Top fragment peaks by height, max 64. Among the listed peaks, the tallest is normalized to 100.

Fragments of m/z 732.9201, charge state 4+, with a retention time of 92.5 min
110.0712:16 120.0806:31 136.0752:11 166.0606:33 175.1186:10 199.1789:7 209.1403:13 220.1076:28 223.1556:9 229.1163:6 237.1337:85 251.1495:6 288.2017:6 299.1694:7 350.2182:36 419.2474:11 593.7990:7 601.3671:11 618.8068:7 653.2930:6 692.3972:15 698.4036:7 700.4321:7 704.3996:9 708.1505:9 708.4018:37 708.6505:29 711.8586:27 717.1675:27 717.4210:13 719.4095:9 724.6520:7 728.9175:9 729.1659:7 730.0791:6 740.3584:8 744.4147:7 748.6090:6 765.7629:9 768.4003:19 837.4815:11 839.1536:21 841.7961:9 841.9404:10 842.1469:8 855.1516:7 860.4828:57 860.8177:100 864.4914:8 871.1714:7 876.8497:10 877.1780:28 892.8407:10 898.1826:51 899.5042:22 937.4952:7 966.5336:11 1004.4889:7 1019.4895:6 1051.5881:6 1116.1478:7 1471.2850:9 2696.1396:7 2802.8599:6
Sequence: VHIGQVIM(ox)SIRTKLQNKEHVIEALR - 90%
Modifications: oxidation on M8
Calculated monoisotopic mass: 2927.6491 Da
Error: +0.7 ppm
Cleavages seen: 10 of 24
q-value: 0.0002
From protein: Large ribosomal subunit protein uL16 (RPL10, P27635)
Measured neutral mass: 2927.651 Da
Peak labels:
110.0712 16 H immonium
120.0806 31 ?
136.0752 11 ?
166.0606 33 ?
175.1186 10 y1
199.1789 7 ?
209.1403 13 a2
220.1076 28 ?
223.1556 9 ?
229.1163 6 ?
237.1337 85 b2
251.1495 6 ?
288.2017 6 y2
299.1694 7 int. IGQ
350.2182 36 b3
419.2474 11 y7 2+
593.7990 7 ?
601.3671 11 y5
618.8068 7 ?
653.2930 6 ?
692.3972 15 ?
698.4036 7 ?
700.4321 7 y6
704.3996 9 ?
708.1505 9 y24 4+
708.4018 37 ?
708.6505 29 ?
711.8586 27 ?
717.1675 27 ?
717.4210 13 ?
719.4095 9 ?
724.6520 7 ?
728.9175 9 ?
729.1659 7 ?
730.0791 6 ?
740.3584 8 ?
744.4147 7 ?
748.6090 6 ?
765.7629 9 y19 3+
768.4003 19 ?
837.4815 11 y7
839.1536 21 ?
841.7961 9 ?
841.9404 10 ?
842.1469 8 ?
855.1516 7 ?
860.4828 57 y22 3+
860.8177 100 y22 3+ isotope
864.4914 8 ?
871.1714 7 ?
876.8497 10 ?
877.1780 28 ?
892.8407 10 ?
898.1826 51 y23 3+
899.5042 22 ?
937.4952 7 ?
966.5336 11 y8
1004.4889 7 ?
1019.4895 6 ?
1051.5881 6 ?
1116.1478 7 ?
1471.2850 9 ?
2696.1396 7 ?
2802.8599 6 ?

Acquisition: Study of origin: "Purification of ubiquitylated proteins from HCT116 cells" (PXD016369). Organism of origin: Homo sapiens. Conditions of this sample: strain: HCT116; material: cells; health: colon carcinoma; treatment: untreated; dose: 0 M; time: 0 min; extract: di-Gly peptide enrichment of TUBE-captured ubiquitylated proteins. Digestion protease: trypsin. Instrument of acquisition: Q Exactive.